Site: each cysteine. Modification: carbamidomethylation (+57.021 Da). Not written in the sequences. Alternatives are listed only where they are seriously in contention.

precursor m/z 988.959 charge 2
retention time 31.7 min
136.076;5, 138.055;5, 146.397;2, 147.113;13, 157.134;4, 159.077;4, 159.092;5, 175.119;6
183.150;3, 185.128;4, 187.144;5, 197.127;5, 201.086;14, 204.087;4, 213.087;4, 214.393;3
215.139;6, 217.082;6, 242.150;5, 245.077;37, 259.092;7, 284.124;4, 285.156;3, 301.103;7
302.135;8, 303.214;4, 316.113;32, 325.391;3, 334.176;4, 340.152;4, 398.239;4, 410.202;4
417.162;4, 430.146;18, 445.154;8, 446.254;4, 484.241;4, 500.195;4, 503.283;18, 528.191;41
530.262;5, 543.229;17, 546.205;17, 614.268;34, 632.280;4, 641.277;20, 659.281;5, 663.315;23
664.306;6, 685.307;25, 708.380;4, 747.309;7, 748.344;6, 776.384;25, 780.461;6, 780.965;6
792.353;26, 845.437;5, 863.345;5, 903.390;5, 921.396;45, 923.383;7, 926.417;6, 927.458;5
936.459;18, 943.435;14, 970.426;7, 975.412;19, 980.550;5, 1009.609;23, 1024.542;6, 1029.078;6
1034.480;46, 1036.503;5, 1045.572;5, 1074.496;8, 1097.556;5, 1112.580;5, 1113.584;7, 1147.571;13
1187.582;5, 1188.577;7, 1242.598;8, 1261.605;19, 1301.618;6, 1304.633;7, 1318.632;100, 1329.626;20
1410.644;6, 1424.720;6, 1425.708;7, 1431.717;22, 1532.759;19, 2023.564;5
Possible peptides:
  DEAETIGNLIEECGGLEK, almost certain, 99%
Mods: only the fixed ones; Backbone bonds with an ion: 14 of 17; Source protein: Importin subunit alpha-3 (KPNA4, O00629); Location: 444-461; Taxon: Homo sapiens; Neutral mass: 1975.903 Da; Residues whose order the peaks leave open: D1-E2, G15-E17
Peak annotations:
- 147.11: y1
- 446.25: y4
- 503.28: y5
- 663.32: y6
- 792.35: y7
- 921.40: y8
- 1034.48: y9
- 1147.57: y10
- 1261.61: y11
- 1318.63: y12
- 1431.72: y13
- 1532.76: y14
- 245.08: b2
- 316.11: b3
- 445.15: b4
- 546.21: b5
- 659.28: b6
- 943.44: b9
- 903.39: y8-H2O
- 1301.62: y12-NH3
- 528.19: b5-H2O
- 641.28: b6-H2O
- 926.42: b9-NH3
- 217.08: a2
- 417.16: a4
- 187.14: TI-CO internal
- 197.13: TI-H2O internal
- 201.09: EA internal
- 215.14: TI internal
- 259.09: EE internal
- 284.12: AET-H2O internal
- 285.16: IGN internal
- 302.14: AET internal
- 398.24: IGNL internal

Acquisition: The material is from Homo sapiens. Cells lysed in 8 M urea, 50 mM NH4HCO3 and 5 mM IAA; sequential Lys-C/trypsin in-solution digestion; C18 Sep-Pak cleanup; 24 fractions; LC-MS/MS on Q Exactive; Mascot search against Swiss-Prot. Sample details: run type: fraction series; strain: Hep3B; material: cells; health: hepatocellular carcinoma; method: Q Exactive, data-dependent LC-MS/MS; fraction: fraction 21. Peptide fragmentation: HCD.